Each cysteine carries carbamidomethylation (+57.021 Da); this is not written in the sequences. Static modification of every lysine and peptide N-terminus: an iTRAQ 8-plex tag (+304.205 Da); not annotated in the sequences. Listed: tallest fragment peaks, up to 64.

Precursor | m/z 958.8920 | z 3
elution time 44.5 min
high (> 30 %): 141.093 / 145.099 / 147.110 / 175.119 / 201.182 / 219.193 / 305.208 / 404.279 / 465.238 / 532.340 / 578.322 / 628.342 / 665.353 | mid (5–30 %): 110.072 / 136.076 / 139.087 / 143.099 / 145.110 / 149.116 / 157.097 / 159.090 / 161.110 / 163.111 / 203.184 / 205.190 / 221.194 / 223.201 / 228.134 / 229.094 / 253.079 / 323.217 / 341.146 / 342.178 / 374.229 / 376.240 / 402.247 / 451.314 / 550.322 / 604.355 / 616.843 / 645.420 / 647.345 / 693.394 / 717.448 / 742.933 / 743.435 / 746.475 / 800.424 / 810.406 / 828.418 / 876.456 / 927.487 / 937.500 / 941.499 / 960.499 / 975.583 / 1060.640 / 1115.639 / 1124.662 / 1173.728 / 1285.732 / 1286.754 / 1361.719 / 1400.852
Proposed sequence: VQITTQQEELNILKPENIR
Match confidence: firm
PTMs: only the fixed ones; Formula: C112[13C]14H216N34[15N]2O39; Calculated mass: 2873.6436 Da; Precursor error: +3.7 ppm; Matched intensity: 31%; Cleavages seen: 12 of 18; Protein's organism: Penaeus vannamei; Precursor neutral mass: 2873.654 Da; Order not fixed by the main ion series: T5-Q6, Q7-E9, N11-I12, P15-E16, N17-I18
Fragment annotation:
628.342	y5
404.279	b1
175.119	y1
532.340	b2
645.420	b3
1173.728	y7
975.583	b6
1060.640	y6
1285.732	b17-NH3^2
746.475	b4
1400.852	y9
402.247	y3
1361.719	b9
341.146	int. PEN
1115.639	y16^2

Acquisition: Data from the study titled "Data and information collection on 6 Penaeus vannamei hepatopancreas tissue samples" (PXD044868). The origin of the sample is Penaeus vannamei. Recorded for this sample: material: hepatopancreas; treatment: white spot syndrome virus infection; time: 12 h post infection. Digestion of the proteins employed trypsin. Acquisition instrument: Q Exactive HF.